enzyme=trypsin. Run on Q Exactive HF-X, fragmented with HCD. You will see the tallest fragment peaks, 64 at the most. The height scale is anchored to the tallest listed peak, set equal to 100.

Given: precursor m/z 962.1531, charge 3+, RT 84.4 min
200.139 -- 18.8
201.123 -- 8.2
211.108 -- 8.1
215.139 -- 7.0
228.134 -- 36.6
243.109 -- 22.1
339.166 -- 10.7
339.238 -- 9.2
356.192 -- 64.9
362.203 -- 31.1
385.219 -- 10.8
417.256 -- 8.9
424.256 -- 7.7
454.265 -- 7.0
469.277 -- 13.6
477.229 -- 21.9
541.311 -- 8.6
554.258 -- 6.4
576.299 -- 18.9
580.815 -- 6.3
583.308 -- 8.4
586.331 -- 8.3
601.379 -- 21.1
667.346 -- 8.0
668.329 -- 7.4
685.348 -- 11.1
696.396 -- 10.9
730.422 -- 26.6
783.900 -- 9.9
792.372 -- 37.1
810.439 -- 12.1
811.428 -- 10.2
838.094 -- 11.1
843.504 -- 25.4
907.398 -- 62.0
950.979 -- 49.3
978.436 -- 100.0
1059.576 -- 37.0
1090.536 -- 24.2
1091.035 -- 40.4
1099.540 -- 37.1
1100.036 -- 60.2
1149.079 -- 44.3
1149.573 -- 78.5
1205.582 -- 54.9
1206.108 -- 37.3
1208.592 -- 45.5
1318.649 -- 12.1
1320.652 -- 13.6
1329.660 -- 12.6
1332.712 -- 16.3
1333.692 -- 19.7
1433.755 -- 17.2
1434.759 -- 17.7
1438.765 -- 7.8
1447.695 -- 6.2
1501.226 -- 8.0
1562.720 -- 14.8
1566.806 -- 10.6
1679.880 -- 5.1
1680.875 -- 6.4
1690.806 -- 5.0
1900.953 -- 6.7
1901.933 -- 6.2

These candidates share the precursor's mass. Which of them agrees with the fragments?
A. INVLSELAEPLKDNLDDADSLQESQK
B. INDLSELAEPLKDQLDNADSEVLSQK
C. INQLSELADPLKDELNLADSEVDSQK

C.

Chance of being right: 99%
What each peak is:
362.203  y3
477.229  y4
576.299  y5
792.372  y7
907.398  y8
978.436  y9
1318.649  y12
1447.695  y13
1562.720  y14
1690.806  y15
1900.953  y17
950.979  y17^2
1208.592  y22^2
228.134  b2
356.192  b3
469.277  b4
685.348  b6
1566.806  b14
783.900  b14^2
1679.880  b15
1320.652  y24-NH3^2
211.108  b2-NH3
339.166  b3-NH3
667.346  b6-H2O
668.329  b6-NH3
200.139  a2
201.123  int. LS
243.109  int. NQ
339.238  int. PLK
454.265  int. DPLK
583.308  int. PLKDE
696.396  int. PLKDEL
1680.875  b15 isotope